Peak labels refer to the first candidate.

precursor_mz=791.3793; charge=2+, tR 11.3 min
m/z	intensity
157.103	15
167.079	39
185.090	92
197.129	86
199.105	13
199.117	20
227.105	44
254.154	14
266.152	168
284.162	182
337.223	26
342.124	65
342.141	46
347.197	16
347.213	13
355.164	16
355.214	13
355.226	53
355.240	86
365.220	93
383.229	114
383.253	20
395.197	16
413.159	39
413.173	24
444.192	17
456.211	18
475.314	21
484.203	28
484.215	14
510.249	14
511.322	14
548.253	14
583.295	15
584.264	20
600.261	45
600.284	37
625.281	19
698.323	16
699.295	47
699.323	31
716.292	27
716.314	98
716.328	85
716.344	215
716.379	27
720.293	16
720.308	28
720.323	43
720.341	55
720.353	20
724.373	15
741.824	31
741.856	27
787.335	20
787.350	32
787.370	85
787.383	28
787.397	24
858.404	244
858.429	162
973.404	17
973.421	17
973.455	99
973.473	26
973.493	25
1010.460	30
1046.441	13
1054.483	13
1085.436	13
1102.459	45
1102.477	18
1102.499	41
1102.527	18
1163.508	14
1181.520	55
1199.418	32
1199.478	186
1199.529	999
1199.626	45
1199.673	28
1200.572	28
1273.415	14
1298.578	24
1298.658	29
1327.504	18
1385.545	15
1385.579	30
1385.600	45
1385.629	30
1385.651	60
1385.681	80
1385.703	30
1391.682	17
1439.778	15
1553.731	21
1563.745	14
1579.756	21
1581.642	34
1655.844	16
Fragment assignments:
mz,ion
167.079,int. PS-H2O
185.090,int. PS
197.129,b2
199.105,int. PE-CO
227.105,int. PE
266.152,b3-H2O
284.162,b3
342.124,int. PED
355.164,int. DAAP
355.240,a4
365.220,b4-H2O
383.229,b4
413.173,int. PEDA
444.192,y5-NH3
484.203,int. PEDAA
510.249,int. PSVPE
548.253,y6
600.261,y13 2+
625.281,int. PSVPED
698.323,y8-H2O
699.295,y8-NH3
716.328,y8
716.344,b15-H2O 2+
724.373,b7
741.856,y16 2+
787.370,y9
858.404,y10
973.421,y11
1085.436,y12-NH3
1102.477,y12
1181.520,y13-H2O
1199.529,y13
1298.578,y14
1385.629,y15
Candidate: VPSVPEDAAPASRDGGG
Reliability: 99%
Formula: C65H104N20O26
Monoisotopic mass: 1580.7431 Da
Bond coverage: 10 of 16
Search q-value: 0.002
Protein: Solute carrier family 12 member 2 (SLC12A2, P55011)
Observed mass: 1580.744 Da

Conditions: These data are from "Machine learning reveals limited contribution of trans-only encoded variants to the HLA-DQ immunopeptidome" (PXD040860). The material is from Homo sapiens. Sample details: run type: fraction series; strain: IHW09031; material: HLA-homozygous B lymphoblastoid cells; medium: RPMI with 15% fetal bovine serum and sodium pyruvate; extract: HLA-DQ-bound peptides (SPVL3 antibody affinity eluate); fraction: RP-HPLC fraction 17. Which protease was used? None; the peptides were measured undigested. What were the spectra measured on? TripleTOF 5600.